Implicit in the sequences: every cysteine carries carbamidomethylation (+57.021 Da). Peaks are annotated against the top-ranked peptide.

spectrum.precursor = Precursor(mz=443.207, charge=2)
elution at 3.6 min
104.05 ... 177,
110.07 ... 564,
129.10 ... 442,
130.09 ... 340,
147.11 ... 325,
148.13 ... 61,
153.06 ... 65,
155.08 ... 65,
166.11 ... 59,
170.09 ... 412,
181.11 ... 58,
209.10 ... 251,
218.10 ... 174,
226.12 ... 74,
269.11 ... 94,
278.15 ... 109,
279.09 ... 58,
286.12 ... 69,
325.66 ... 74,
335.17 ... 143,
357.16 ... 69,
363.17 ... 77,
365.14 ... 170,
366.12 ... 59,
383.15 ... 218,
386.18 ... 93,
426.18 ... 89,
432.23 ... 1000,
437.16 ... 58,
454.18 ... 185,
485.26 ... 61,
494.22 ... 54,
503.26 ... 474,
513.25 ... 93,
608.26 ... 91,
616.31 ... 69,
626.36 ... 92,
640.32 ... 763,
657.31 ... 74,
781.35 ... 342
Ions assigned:
y1	147.11
y2	278.15
y3	335.17
y4	432.23
y5	503.26
y6	640.32
y7^2+	386.18
b3	383.15
b4	454.18
b6	608.26
y1-H2O	129.10
y1-NH3	130.09
b3-H2O	365.14
b3-NH3	366.12
b4-NH3	437.16
a2	218.10
internal-PG	155.08
internal-HA-CO	181.11
internal-HA	209.10
internal-APG	226.12
internal-MH	269.11
internal-PGM	286.12
internal-APGM	357.16
internal-HAPG	363.17
imm(M)	104.05
imm(H)	110.07
Ranking:
  NMHAPGMK - 99%
Modifications: none | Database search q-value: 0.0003 | Observed mass: 884.399 Da | Residues whose order the peaks leave open: none

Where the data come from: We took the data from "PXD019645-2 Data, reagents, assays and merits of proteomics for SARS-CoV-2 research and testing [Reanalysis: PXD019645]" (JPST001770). Cleaved with trypsin. The instrument was Orbitrap Fusion Lumos.